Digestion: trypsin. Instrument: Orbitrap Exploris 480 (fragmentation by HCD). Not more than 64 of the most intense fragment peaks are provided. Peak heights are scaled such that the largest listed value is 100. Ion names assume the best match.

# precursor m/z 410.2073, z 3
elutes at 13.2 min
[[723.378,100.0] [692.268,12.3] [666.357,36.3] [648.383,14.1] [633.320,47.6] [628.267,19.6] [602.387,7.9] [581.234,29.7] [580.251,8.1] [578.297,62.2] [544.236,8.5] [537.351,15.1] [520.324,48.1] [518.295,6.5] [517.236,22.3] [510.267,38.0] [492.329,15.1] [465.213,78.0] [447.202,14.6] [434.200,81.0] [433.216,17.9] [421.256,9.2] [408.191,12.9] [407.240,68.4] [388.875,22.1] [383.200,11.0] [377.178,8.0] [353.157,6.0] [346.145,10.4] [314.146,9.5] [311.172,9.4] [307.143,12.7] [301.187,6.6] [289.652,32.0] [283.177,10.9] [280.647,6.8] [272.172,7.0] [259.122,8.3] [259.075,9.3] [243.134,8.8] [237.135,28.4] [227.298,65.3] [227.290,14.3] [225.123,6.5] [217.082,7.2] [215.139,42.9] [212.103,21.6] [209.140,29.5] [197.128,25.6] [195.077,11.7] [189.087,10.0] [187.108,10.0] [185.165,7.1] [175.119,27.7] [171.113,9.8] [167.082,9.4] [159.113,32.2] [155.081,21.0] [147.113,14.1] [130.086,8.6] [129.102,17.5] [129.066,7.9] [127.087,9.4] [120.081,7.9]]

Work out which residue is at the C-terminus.
R, that is, arginine.

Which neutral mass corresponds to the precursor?
The neutral mass is 1227.600 Da, from (m/z − 1.00728) × 3.

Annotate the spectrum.
175.119 (y1); 377.178 (y3); 434.200 (y4); 581.234 (y5); 237.135 (b2); 407.240 (b4); 520.324 (b5); 648.383 (b6); 517.236 (y5-CH4SO); 692.268 (y6-NH3); 346.145 (y6-H2O(2+)); 209.140 (a2); 492.329 (a5); 388.875 (prec-CH4SO(3+))

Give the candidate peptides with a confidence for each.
{"HVIGLQM(+15.99)GSN(+0.98)R": "98%"}

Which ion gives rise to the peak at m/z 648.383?
m/z 648.383 is due to b6, that is, the first 6 residues (HVIGLQ), charge 1+.

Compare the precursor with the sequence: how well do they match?
The m/z should be 410.2083 in theory, so the error is -2.4 ppm.

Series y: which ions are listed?
y1, y3, y4 and y5.

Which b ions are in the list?
b2, b4, b5 and b6.